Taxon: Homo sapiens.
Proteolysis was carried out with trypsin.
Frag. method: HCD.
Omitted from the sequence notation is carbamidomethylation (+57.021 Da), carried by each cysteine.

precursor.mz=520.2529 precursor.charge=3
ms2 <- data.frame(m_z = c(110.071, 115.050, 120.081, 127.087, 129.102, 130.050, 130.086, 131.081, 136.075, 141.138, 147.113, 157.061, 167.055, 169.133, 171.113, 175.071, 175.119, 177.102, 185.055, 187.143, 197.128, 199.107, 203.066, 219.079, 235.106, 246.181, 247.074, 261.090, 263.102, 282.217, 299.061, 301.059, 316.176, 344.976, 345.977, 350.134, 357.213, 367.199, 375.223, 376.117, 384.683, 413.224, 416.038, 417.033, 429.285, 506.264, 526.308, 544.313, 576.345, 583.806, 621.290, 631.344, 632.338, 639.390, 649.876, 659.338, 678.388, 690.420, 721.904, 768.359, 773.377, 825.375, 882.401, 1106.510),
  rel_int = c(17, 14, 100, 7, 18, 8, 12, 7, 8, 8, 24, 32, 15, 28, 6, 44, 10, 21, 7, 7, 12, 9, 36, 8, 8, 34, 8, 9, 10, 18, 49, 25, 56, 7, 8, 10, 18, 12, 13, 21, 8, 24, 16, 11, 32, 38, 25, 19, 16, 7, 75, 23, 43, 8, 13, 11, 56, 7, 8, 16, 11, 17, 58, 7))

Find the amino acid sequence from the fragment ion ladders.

The precursor sits at m/z 520.2529 with charge 3+, so the neutral mass is 1557.737 Da.

y-ion series, C-terminus onward, starting at 19.018 (water plus a proton):
y1 147.113: +128.095 = K
y2 246.181: +99.068 = V
y3 375.223: +129.042 = E
y4 506.264: +131.041 = M
y5 621.290: +115.026 = D
y6 768.359: +147.069 = F
y7 825.375: +57.016 = G
y8 882.401: +57.026 = G
What is left from the last y ion to MH+: 676.34 = a stretch that the mass alone does not identify

b ions in order from the N-terminus, measured from a proton (1.007):
b2 203.066: +202.059 = tentatively A + M, or D + S, order unknown
b3 350.134: +147.068 = F

Given the precursor mass, the b ion at 350.134 and the y ion at 882.401 break bonds that are 327.22 apart: a stretch that the mass alone does not identify

Together the steps give [gap 202.059]F[gap 327.22]GGFDMEVK, with each open stretch written as its mass.

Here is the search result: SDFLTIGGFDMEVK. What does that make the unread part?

202.059 Da is SD, whose residues add up to 202.059.
327.22 Da is LTI, whose residues add up to 327.216.
Calculated mass 1557.738 Da; observed 1557.737 Da.

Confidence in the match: 0.99
Identified fragments: 115.050 internal GG, 120.081 F immonium, 129.102 y1-H2O, 130.086 y1-NH3, 147.113 y1, 171.113 internal IG, 175.071 a2, 185.055 b2-H2O, 203.066 b2, 219.079 internal DM-CO, 235.106 internal DF-CO, 246.181 y2, 247.074 internal DM, 261.090 internal ME, 263.102 internal DF, 350.134 b3, 357.213 y3-H2O, 375.223 y3, 376.117 internal DME, 384.683 y6^2+, 506.264 y4, 621.290 y5, 659.338 b6-H2O, 768.359 y6, 773.377 b8-H2O, 825.375 y7, 882.401 y8